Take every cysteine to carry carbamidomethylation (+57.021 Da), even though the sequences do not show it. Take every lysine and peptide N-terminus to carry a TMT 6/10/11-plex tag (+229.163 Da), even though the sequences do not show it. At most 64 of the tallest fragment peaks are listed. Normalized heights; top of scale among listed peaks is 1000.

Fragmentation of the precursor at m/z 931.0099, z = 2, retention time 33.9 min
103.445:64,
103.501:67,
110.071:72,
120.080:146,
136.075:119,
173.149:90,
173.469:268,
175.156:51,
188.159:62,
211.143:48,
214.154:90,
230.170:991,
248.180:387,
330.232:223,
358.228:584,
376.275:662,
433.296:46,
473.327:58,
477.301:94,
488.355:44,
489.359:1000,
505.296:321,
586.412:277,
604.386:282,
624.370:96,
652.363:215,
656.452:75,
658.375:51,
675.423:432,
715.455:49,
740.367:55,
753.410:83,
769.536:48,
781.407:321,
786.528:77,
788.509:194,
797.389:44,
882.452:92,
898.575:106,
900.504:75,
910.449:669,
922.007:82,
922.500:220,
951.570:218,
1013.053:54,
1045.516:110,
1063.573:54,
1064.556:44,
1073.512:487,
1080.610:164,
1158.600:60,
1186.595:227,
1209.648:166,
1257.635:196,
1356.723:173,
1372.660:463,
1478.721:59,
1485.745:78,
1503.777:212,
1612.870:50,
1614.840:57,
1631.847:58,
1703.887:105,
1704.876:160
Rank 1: QFFEEYIADLK, 0.99
Chemical formula: C83[13C]8H135N15[15N]2O24; Error: -1.2 ppm; Matched intensity: 77%; Residues whose order the peaks leave open: none
What each peak is:
ion	m/z
y2	489.359
intact tag	230.170
b5	910.449
y1	376.275
b1	358.228
b6	1073.512
b9	1372.660
y4	675.423
b4	781.407
b2	505.296
y3	604.386
b7	1186.595
a1	330.232
precursor-NH3++	922.500
y6	951.570
b3	652.363
y10	1503.777
b8	1257.635
y5	788.509
y9	1356.723
y8	1209.648
y7	1080.610
F immonium	120.080
Y immonium	136.075
a6	1045.516
a3	624.370
a2	477.301
a5	882.452
a4	753.410
precursor-H2O++	922.007
b10	1485.745
a7	1158.600
Looks chimeric with: TILVIEPDSLANMVTNMNVQK, charge 3, m/z 930.18; its peaks: b4 656.452, b5 769.536, b6 898.575, y7 1063.573

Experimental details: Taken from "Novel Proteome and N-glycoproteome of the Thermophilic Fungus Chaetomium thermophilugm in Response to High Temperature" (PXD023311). Organism: Thermochaetoides thermophila. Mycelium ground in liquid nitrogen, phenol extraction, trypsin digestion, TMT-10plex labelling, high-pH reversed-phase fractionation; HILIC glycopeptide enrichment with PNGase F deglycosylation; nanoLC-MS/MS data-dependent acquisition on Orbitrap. Experimental condition: strain: CGMCC 3.17990; material: mycelium; medium: CCM medium; time: 3 days growth; temperature: 30, 50 and 55 °C mixed in one TMT set; fraction: 2. Enzyme: trypsin. Measured on Q Exactive Plus (HCD).